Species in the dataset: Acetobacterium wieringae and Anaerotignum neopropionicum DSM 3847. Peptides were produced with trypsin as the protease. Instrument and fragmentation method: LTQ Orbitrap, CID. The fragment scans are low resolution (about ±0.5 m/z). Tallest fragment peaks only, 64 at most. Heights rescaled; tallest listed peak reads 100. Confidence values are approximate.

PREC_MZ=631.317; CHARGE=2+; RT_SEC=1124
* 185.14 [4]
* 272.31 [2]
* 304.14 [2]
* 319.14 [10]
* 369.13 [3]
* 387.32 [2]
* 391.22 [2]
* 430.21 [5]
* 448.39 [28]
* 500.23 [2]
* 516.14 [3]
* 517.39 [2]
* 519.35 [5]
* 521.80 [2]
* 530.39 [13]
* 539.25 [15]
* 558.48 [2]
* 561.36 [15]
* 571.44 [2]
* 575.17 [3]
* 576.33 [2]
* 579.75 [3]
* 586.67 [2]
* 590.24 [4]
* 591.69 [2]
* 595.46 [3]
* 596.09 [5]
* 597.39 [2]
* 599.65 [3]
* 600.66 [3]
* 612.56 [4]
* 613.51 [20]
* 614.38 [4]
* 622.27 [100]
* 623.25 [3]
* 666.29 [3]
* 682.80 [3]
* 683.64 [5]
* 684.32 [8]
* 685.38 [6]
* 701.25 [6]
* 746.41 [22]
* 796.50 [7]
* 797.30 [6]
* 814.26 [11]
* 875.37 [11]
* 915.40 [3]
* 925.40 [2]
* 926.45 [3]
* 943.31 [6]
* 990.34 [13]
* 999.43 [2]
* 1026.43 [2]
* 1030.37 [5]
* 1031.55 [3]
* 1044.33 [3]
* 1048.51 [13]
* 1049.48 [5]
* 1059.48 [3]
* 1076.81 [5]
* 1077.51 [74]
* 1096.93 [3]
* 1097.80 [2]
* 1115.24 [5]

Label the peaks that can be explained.
185.14  b2
272.31  b3
319.14  y3
369.13  b4-H2O
387.32  b4
430.21  y4-H2O
448.39  y4
516.14  b5
530.39  y10-H2O++
539.25  y10++
561.36  y5
622.27  precursor-H2O++
684.32  b7-NH3
701.25  b7
746.41  y7
814.26  b8
875.37  y8
915.40  a9
925.40  b9-H2O
926.45  b9-NH3
943.31  b9
990.34  y9
1026.43  b10-H2O
1044.33  b10
1059.48  y10-H2O
1077.51  y10

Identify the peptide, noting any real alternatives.
1. ALSDENAIETAK | confident